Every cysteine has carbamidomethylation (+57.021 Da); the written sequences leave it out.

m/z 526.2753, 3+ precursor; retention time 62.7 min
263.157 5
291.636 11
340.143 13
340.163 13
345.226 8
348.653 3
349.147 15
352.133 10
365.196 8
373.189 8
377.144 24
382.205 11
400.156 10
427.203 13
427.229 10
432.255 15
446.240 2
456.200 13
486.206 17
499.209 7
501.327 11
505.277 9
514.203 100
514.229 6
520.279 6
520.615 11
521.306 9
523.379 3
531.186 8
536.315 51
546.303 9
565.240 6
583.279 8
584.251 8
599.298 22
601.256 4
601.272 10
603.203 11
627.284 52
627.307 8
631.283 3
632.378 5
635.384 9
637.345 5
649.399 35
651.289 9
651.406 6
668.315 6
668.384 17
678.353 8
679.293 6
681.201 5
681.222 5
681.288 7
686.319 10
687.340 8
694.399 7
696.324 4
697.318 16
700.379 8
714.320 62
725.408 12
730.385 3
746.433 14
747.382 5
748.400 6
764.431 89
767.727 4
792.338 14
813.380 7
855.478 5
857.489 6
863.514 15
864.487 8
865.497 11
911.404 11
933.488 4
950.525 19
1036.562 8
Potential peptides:
* HDFNLSVDLFNKK (prob. 99%)
Modifications: none | Calculated mass: 1575.8045 Da | Matched intensity: 56% | Bonds covered: 7 of 12 | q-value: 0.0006
Ions assigned:
  536.315 y4
  649.399 y5
  764.431 y6
  863.514 y7
  432.255 y7++
  950.525 y8
  400.156 b3
  514.203 b4
  627.284 b5
  714.320 b6
  813.380 b7
  632.378 y5-NH3
  746.433 y6-H2O
  933.488 y8-NH3
  348.653 b6-H2O++
  349.147 b6-NH3++
  911.404 b8-NH3
  456.200 b8-NH3++
  486.206 a4
  686.319 a6
  520.279 p-H2O+++
  377.144 DFN internal
  520.615 p-H2O+++ isotope

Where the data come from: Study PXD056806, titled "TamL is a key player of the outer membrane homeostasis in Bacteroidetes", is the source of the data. Sample: Flavobacterium johnsoniae. Experimental condition: medium: CYE medium. The digestion used trypsin. Tandem mass spectra were obtained on timsTOF Pro.